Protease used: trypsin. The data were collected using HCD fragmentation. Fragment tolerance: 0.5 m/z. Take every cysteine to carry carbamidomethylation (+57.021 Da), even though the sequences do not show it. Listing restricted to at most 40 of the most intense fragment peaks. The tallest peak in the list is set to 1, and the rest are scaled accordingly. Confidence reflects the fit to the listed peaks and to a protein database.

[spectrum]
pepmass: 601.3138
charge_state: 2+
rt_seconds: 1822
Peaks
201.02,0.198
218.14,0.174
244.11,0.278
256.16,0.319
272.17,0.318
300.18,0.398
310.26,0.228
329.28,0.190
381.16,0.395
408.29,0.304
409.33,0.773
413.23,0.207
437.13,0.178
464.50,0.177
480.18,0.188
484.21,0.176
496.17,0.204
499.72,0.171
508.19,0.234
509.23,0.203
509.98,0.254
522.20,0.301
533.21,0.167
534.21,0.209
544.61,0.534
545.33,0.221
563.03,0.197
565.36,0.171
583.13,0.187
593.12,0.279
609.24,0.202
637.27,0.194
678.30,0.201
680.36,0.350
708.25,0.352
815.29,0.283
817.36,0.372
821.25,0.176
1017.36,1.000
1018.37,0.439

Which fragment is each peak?
310.26 is y2 +YK | 381.16 is y3 +A | 496.17 is y4 +D | 609.24 is y5 +L | 680.36 is y6 +A | 817.36 is y7 +H | 409.33 is y7²⁺ | 1017.36 is y9 +AE | 544.61 is y10²⁺ +A | 256.16 is b3 +IAA | 522.20 is b5 +EH | 821.25 is b8 +ALD | 678.30 is a7 | 1018.37 is y9 iso1

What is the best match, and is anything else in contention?
IAAEHALDAYK (almost certain, 99%)

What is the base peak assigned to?
m/z 1017.36: y9, the last 9 residues (AEHALDAYK), charge 1+.

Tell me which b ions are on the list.
b3, b5 and b8.

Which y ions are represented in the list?
y2, y3, y4, y5, y6, y7, y9 and y10.